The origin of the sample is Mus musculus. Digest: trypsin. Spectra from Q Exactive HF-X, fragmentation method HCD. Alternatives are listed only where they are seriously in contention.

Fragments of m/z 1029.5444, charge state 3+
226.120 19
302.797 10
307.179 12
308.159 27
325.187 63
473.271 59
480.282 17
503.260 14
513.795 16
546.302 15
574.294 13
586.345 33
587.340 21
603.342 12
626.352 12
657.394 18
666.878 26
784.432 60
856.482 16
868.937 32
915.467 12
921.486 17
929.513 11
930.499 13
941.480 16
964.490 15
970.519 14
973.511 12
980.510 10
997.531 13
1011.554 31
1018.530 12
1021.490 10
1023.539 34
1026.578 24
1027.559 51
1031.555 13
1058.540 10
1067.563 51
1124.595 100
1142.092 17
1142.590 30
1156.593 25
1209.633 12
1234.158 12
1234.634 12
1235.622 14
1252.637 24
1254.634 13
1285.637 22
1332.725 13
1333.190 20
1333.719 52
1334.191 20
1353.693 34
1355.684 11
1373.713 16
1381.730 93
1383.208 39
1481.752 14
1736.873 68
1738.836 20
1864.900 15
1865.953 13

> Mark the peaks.
503.260 [y5]; 574.294 [y6]; 784.432 [y8]; 970.519 [y9]; 1067.563 [y10]; 1124.595 [y11]; 1252.637 [y12]; 1353.693 [y13]; 1481.752 [y14]; 1736.873 [y17]; 868.937 [y17^2]; 1864.900 [y18]; 1142.092 [y22^2]; 1234.158 [y24^2]; 1333.190 [y26^2]; 1381.730 [y27^2]; 921.486 [y27^3]; 226.120 [b2]; 325.187 [b3]; 1234.634 [y12-H2O]; 1235.622 [y12-NH3]; 980.510 [y19-H2O^2]; 307.179 [b3-H2O]; 308.159 [b3-NH3]; 546.302 [b11-H2O^2]; 603.342 [b12-NH3^2]; 1332.725 [b13-H2O]; 1333.719 [b13-NH3]; 666.878 [b13-H2O^2]; 973.511 [b19-NH3^2]; 1023.539 [p-H2O^3]; 480.282 [internal PPTAL]; 1142.590 [y22^2 isotope]

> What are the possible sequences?
QPVPPTALPAHLQPSAQTQGPWPLASSGPR (almost certain, 99%)